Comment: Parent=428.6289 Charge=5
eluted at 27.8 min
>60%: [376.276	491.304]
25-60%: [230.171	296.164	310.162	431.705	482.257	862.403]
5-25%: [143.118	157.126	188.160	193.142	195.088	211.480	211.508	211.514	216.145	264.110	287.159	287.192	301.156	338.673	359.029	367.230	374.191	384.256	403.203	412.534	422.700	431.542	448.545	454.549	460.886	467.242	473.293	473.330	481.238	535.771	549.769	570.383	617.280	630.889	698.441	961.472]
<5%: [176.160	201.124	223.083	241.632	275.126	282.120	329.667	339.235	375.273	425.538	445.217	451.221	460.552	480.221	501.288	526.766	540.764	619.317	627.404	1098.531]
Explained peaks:
* 376.276 = y(1)
* 491.304 = y(2)
* 367.230 = b(1)
* 482.257 = b(2)
* 241.632 = b(2)++
* 619.317 = b(3)
* 310.162 = b(3)++
* 338.673 = b(4)++
* 374.191 = b(5)++
* 862.403 = b(6)
* 431.705 = b(6)++
* 961.472 = b(7)
* 481.238 = b(7)++
* 1098.531 = b(8)
* 549.769 = b(8)++
* 412.534 = b(9)+++
* 431.542 = b(10)+++
* 460.552 = b(11)+++
* 473.293 = y(2)-H2O
* 301.156 = b(3)-H2O++
* 329.667 = b(4)-H2O++
* 422.700 = b(6)-H2O++
* 540.764 = b(8)-H2O++
* 339.235 = a(1)
* 195.088 = int(HG)
* 264.110 = int(HGS-H2O)
* 275.126 = int(HH)
* 282.120 = int(HGS)
* 230.171 = whole tag
* 460.886 = b(11)+++ 13C
Interpretation: [TMT6plex]-HDHGADVHHGSVGLDK[TMT6plex], firm, 99%
Modifications: a TMT 6/10/11-plex tag on the N-terminus and a TMT 6/10/11-plex tag on K16 | Molecular formula: C86[13C]8H145N27[15N]2O28 | Theoretical neutral mass: 2138.1023 Da | Error: +2.7 ppm | Bond coverage: 13 of 15 | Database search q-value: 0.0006 | Taxon: Mus musculus | Measured neutral mass: 2138.108 Da

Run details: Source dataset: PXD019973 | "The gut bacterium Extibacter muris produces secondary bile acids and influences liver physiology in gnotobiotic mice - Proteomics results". The sample was sourced from Mus musculus. Recorded for this sample: material: liver. The proteins had been digested by trypsin. Measurements were performed with Q Exactive HF as the instrument.